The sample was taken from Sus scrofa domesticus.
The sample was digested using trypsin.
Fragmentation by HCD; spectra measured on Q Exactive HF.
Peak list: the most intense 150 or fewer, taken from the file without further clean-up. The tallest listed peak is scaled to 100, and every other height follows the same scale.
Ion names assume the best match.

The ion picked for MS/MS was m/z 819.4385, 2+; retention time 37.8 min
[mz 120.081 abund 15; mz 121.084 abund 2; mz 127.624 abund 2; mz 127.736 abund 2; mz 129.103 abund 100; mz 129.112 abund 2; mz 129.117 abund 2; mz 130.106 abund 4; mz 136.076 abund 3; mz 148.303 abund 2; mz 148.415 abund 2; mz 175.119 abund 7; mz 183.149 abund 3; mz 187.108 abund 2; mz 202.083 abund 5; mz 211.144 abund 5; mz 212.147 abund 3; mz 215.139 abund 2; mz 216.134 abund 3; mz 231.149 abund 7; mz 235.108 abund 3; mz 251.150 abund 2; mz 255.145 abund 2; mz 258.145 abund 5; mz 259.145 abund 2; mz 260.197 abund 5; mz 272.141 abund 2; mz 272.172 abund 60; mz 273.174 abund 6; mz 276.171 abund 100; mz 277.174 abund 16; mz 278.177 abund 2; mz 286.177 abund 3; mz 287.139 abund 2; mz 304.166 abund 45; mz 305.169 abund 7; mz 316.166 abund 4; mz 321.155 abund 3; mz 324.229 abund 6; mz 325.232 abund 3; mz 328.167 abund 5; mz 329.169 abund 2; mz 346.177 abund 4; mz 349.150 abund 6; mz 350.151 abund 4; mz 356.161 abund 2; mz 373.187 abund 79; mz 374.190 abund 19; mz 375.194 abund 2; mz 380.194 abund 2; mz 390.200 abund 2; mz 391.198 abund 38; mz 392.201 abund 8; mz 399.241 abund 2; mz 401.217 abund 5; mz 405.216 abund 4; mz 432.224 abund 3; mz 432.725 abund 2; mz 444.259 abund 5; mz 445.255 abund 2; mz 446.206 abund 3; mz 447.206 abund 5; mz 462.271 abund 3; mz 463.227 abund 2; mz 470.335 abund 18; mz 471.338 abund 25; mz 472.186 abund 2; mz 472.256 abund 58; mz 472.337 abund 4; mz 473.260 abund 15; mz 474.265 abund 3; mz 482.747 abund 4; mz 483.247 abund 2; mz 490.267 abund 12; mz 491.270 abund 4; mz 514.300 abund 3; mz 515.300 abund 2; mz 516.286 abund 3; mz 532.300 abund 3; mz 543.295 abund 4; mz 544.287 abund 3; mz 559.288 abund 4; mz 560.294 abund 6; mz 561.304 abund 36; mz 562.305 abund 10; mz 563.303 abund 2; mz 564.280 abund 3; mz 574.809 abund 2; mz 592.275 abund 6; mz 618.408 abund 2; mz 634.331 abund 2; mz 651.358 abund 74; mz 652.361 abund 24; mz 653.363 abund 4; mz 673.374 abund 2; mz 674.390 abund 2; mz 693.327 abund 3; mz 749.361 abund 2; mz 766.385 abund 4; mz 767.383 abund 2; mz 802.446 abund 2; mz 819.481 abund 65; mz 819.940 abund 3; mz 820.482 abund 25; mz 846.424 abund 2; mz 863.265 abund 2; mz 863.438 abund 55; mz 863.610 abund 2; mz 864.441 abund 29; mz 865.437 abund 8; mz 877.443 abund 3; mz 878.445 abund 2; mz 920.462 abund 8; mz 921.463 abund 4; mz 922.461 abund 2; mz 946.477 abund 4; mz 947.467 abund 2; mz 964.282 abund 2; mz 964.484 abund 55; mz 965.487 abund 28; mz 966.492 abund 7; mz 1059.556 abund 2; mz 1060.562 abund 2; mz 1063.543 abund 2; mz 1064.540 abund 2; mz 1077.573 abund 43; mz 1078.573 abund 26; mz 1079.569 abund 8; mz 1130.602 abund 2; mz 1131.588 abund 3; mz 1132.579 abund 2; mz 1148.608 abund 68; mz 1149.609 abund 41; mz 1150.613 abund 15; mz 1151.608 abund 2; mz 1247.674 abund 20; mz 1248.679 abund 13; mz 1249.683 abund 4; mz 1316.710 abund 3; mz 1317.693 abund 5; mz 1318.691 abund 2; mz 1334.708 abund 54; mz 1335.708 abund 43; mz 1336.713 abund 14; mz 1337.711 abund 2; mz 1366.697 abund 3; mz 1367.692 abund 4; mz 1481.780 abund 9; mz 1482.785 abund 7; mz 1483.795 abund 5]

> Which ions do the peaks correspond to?
175.119 = y1+ | 272.172 = y2+ | 401.217 = y3+ | 514.300 = y4+ | 651.358 = y5+ | 766.385 = y6+ | 863.438 = y7+ | 432.224 = y7++ | 964.484 = y8+ | 482.747 = y8++ | 1077.573 = y9+ | 1148.608 = y10+ | 574.809 = y10++ | 1247.674 = y11+ | 1334.708 = y12+ | 1481.780 = y13+ | 304.166 = b2+ | 391.198 = b3+ | 490.267 = b4+ | 561.304 = b5+ | 674.390 = b6+ | 1366.697 = b12+ | 255.145 = y2-NH3+ | 634.331 = y5-NH3+ | 749.361 = y6-NH3+ | 946.477 = y8-H2O+ | 947.467 = y8-NH3+ | 1059.556 = y9-H2O+ | 1130.602 = y10-H2O+ | 1131.588 = y10-NH3+ | 1316.710 = y12-H2O+ | 1317.693 = y12-NH3+ | 373.187 = b3-H2O+ | 472.256 = b4-H2O+ | 543.295 = b5-H2O+ | 129.103 = a1+ | 276.171 = a2+ | 462.271 = a4+ | 187.108 = internal-SV | 215.139 = internal-IT | 235.108 = internal-FS | 251.150 = internal-HL | 258.145 = internal-SVA | 286.177 = internal-AIT | 380.194 = internal-HLE | 405.216 = internal-FSVA | 463.227 = internal-PDHL | 592.275 = internal-PDHLE | 120.081 = immonium F | 121.084 = immonium F isotope | 130.106 = a1+ isotope | 273.174 = y2+ isotope | 277.174 = a2+ isotope | 278.177 = a2+ 2nd isotope | 305.169 = b2+ isotope | 374.190 = b3-H2O+ isotope | 375.194 = b3-H2O+ 2nd isotope | 392.201 = b3+ isotope | 432.725 = y7++ isotope | 473.260 = b4-H2O+ isotope | 474.265 = b4-H2O+ 2nd isotope | 483.247 = y8++ isotope | 491.270 = b4+ isotope | 515.300 = y4+ isotope | 562.305 = b5+ isotope | 563.303 = b5+ 2nd isotope | 652.361 = y5+ isotope | 653.363 = y5+ 2nd isotope | 767.383 = y6+ isotope | 864.441 = y7+ isotope | 865.437 = y7+ 2nd isotope | 965.487 = y8+ isotope | 966.492 = y8+ 2nd isotope | 1060.562 = y9-H2O+ isotope | 1078.573 = y9+ isotope | 1079.569 = y9+ 2nd isotope | 1149.609 = y10+ isotope | 1150.613 = y10+ 2nd isotope | 1151.608 = y10+ 3rd isotope | 1248.679 = y11+ isotope | 1249.683 = y11+ 2nd isotope | 1318.691 = y12-NH3+ isotope | 1335.708 = y12+ isotope | 1336.713 = y12+ 2nd isotope | 1337.711 = y12+ 3rd isotope | 1367.692 = b12+ isotope | 1482.785 = y13+ isotope | 1483.795 = y13+ 2nd isotope

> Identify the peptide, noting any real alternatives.
* (cam)-VFSVAITPDHLEPR, probability 0.90

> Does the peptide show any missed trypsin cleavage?
Zero.

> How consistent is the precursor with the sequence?
The calculated m/z equals 819.4359; accordingly, the error equals +3.1 ppm.

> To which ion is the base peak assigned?
m/z 129.103 corresponds to a1+, i.e. the first residue (V), charge 1+, minus CO.

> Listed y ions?
y1, y2, y3, y4, y5, y6, y7, y8, y9, y10, y11, y12 and y13.